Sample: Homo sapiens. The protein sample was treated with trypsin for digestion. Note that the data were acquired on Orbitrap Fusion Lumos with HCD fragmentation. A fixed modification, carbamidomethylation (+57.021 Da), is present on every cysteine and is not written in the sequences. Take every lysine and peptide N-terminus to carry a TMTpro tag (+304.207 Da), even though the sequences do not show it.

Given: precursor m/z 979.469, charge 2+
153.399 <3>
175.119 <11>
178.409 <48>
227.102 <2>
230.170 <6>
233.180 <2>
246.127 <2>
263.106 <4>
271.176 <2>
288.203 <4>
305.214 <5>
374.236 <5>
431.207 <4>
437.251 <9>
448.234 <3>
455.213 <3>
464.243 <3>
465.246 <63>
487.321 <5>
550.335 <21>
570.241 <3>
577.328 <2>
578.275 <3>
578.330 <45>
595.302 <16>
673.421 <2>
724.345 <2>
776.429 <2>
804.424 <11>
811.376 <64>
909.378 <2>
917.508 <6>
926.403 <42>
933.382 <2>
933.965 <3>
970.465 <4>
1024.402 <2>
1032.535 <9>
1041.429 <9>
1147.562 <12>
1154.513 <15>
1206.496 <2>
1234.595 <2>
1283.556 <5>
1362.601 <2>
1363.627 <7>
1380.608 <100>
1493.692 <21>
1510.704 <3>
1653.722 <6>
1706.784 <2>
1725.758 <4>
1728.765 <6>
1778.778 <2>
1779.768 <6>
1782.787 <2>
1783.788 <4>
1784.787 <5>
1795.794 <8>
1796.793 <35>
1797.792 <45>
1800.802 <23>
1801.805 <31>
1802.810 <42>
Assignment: CIPEIDDSEFCIR, 99%
Chemical formula: C77[13C]7H133N19[15N]2O28S2
Explained intensity: 62%
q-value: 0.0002
Protein: Proteasome assembly chaperone 2 (PSMG2, Q969U7)
Species: Homo sapiens
Precursor neutral mass: 1956.923 Da
Residues the ladder does not order: none
Fragment ions: [(175.12, "y1"), (288.20, "y2"), (448.23, "y3"), (595.30, "y4"), (724.35, "y5"), (811.38, "y6"), (926.40, "y7"), (1041.43, "y8"), (1154.51, "y9"), (1283.56, "y10"), (1380.61, "y11"), (1493.69, "y12"), (465.25, "b1"), (578.33, "b2"), (804.42, "b4"), (917.51, "b5"), (1032.54, "b6"), (1147.56, "b7"), (1234.60, "b8"), (1363.63, "b9"), (1510.70, "b10"), (271.18, "y2-NH3"), (431.21, "y3-NH3"), (578.28, "y4-NH3"), (909.38, "y7-NH3"), (1024.40, "y8-NH3"), (1362.60, "y11-H2O"), (437.25, "a1"), (550.34, "a2"), (776.43, "a4"), (970.47, "precursor-H2O²⁺"), (227.10, "int. PE"), (455.21, "int. PEID"), (570.24, "int. PEIDD"), (305.21, "whole tag")]